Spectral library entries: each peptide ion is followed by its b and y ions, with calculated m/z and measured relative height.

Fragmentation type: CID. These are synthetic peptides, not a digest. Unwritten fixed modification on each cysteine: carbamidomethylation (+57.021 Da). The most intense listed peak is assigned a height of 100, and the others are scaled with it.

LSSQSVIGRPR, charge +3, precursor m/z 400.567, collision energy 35
136.589: 1 <y2²⁺> / 175.119: 1 <y1> / 201.123: 18 <b2> /
214.640: 1 <y3²⁺> / 243.151: 1 <y4²⁺> / 272.172: 1 <y2> /
288.155: 1 <b3> / 299.693: 1 <y5²⁺> / 349.227: 2 <y6²⁺> /
392.743: 9 <y7²⁺> / 416.214: 1 <b4> / 428.273: 1 <y3> /
456.772: 9 <y8²⁺> / 464.764: 1 <b9²⁺> / 485.294: 1 <y4> /
500.288: 100 <y9²⁺> / 513.291: 1 <b10²⁺> / 543.804: 48 <y10²⁺> /
598.378: 1 <y5> / 602.314: 1 <b6> / 697.447: 1 <y6> /
715.398: 1 <b7>

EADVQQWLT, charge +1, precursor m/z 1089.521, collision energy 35
316.114: 1 <b3> / 415.182: 1 <b4> / 419.229: 1 <y3> /
543.241: 3 <b5> / 547.287: 4 <y4> / 671.299: 13 <b6> /
675.346: 5 <y5> / 774.414: 1 <y6> / 857.379: 45 <b7> /
889.441: 1 <y7> / 960.479: 1 <y8> / 970.463: 100 <b8>

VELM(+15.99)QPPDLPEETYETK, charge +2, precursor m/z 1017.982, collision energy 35
342.202: 1 <b3> / 377.203: 1 <y3> / 489.238: 5 <b4> /
540.266: 2 <y4> / 555.272: 1 <y9²⁺> / 617.296: 22 <b5> /
641.314: 3 <y5> / 661.312: 1 <y11²⁺> / 709.838: 5 <y12²⁺> /
714.349: 3 <b6> / 770.357: 3 <y6> / 773.867: 2 <y13²⁺> /
811.402: 1 <b7> / 847.385: 3 <y14²⁺> / 899.399: 1 <y7> /
903.927: 18 <y15²⁺> / 926.429: 6 <b8> / 968.448: 1 <y16²⁺> /
996.452: 30 <y8> / 1039.513: 13 <b9> / 1109.536: 12 <y9> /
1136.566: 1 <b10> / 1224.563: 2 <y10> / 1265.608: 2 <b11> /
1321.616: 10 <y11> / 1394.651: 2 <b12> / 1418.669: 100 <y12> /
1495.698: 2 <b13> / 1546.727: 4 <y13> / 1658.762: 2 <b14> /
1693.763: 1 <y14> / 1787.804: 2 <b15> / 1806.847: 1 <y15> /
1888.852: 1 <b16>

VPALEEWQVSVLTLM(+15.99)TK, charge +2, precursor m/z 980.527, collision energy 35
381.250: 4 <b4> / 395.196: 16 <y3> / 504.294: 1 <y9²⁺> /
508.280: 14 <y4> / 510.292: 11 <b5> / 568.323: 1 <y10²⁺> /
609.328: 38 <y5> / 639.335: 19 <b6> / 661.363: 1 <y11²⁺> /
722.412: 41 <y6> / 790.405: 1 <y13²⁺> / 821.480: 21 <y7> /
825.414: 21 <b7> / 846.948: 3 <y14²⁺> / 882.466: 1 <y15²⁺> /
908.512: 100 <y8> / 930.992: 33 <y16²⁺> / 953.473: 55 <b8> /
1007.581: 52 <y9> / 1052.541: 50 <b9> / 1135.639: 54 <y10> /
1139.573: 7 <b10> / 1238.642: 12 <b11> / 1321.718: 61 <y11> /
1351.726: 19 <b12> / 1450.761: 36 <y12> / 1452.773: 3 <b13> /
1565.857: 6 <b14> / 1579.804: 26 <y13> / 1692.888: 8 <y14> /
1712.893: 3 <b15> / 1763.925: 7 <y15> / 1813.940: 1 <b16> /
1860.978: 1 <y16>

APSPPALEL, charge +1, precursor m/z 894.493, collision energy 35
256.129: 1 <b3> / 261.145: 1 <y2> / 353.182: 3 <b4> /
374.229: 1 <y3> / 445.266: 1 <y4> / 450.235: 5 <b5> /
521.272: 5 <b6> / 542.318: 6 <y5> / 634.356: 26 <b7> /
639.371: 100 <y6> / 726.403: 12 <y7> / 763.398: 27 <b8> /
823.456: 3 <y8>

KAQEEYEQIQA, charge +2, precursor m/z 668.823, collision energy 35
200.139: 7 <b2> / 218.114: 10 <y2> / 328.198: 2 <b3> /
331.198: 6 <y3> / 375.177: 1 <b6²⁺> / 439.698: 1 <b7²⁺> /
457.241: 3 <b4> / 459.256: 4 <y4> / 503.727: 11 <b8²⁺> /
560.269: 58 <b9²⁺> / 586.283: 10 <b5> / 588.299: 8 <y5> /
624.299: 100 <b10²⁺> / 749.346: 14 <b6> / 751.362: 7 <y6> /
878.389: 16 <b7> / 880.405: 2 <y7> / 1006.448: 38 <b8> /
1009.447: 3 <y8> / 1119.532: 75 <b9> / 1137.506: 1 <y9> /
1208.543: 1 <y10> / 1247.590: 1 <b10>